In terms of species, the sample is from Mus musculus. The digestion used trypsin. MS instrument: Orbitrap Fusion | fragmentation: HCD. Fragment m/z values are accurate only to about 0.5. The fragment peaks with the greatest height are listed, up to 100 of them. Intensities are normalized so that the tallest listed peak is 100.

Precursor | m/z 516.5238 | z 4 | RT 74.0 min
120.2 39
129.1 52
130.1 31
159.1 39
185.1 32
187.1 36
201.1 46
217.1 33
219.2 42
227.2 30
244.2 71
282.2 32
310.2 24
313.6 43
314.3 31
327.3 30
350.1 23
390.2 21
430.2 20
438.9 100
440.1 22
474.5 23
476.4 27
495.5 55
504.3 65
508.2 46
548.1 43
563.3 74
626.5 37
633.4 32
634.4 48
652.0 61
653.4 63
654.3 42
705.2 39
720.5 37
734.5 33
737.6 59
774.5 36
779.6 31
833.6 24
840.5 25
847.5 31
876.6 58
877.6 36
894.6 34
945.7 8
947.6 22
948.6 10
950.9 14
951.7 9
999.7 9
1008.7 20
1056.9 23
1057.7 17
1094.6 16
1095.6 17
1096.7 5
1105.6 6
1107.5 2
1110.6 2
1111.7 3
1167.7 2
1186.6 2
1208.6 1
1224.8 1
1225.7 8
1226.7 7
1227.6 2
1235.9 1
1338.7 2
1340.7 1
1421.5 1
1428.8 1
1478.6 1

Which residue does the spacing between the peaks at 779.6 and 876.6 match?
The spacing comes out at 97.0. That corresponds to proline (P), residue mass 97.1.

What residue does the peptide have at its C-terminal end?
Lysine, written K.

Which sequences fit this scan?
MSAHNLALMFAPHVLWPK (prob. 99%)

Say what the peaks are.
mz,ion
244.2,y2
430.2,y3
779.6,y6
390.2,y6(2+)
876.6,y7
438.9,y7(2+)
947.6,y8
474.5,y8(2+)
1094.6,y9
548.1,y9(2+)
1225.7,y10
1338.7,y11
705.2,y12(2+)
219.2,b2
129.1,y1-18
227.2,y2-17
201.1,b2-18
476.4,b9-18(2+)
120.2,imm(F)
159.1,imm(W)
877.6,y7 iso1
948.6,y8 iso1
1226.7,y10 iso1

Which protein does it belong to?
Rho GTPase-activating protein 19 (Arhgap19, Q8BRH3), residues 262 to 279.